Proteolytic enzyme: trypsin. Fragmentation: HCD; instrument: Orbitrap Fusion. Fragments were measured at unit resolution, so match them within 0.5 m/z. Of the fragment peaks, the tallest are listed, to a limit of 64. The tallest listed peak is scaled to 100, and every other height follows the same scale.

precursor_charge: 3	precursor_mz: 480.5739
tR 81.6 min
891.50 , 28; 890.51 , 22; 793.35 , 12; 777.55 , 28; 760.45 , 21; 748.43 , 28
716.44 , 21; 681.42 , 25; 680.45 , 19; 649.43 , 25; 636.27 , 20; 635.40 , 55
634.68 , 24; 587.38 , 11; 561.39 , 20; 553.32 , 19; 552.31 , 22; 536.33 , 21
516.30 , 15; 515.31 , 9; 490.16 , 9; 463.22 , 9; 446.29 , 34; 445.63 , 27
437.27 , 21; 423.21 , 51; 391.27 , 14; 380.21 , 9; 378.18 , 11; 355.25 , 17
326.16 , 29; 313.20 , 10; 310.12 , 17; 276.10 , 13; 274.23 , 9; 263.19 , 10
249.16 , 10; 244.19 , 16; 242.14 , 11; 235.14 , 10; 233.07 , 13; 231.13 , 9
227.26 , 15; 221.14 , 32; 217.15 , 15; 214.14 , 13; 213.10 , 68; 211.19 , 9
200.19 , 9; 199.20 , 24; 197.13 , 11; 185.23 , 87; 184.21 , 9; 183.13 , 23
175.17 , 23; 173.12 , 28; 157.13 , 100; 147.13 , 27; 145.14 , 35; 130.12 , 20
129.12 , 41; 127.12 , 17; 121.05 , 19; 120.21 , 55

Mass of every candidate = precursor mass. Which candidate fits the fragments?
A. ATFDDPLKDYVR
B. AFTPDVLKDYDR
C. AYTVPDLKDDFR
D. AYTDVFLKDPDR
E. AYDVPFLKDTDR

Answer: A
Matched b and y ions per candidate: 11 for A, 3 for B, 7 for C, 6 for D and 5 for E.

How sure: 99%
Peak assignments:
ion	m/z
y1+	175.17
y2+	274.23
y3+	437.27
y4+	552.31
y5+	680.45
y6+	793.35
y7+	890.51
y10++	634.68
y10+++	423.21
b2+	173.12
b7+	760.45
y1-H2O+	157.13
a2+	145.14
imm. F	120.21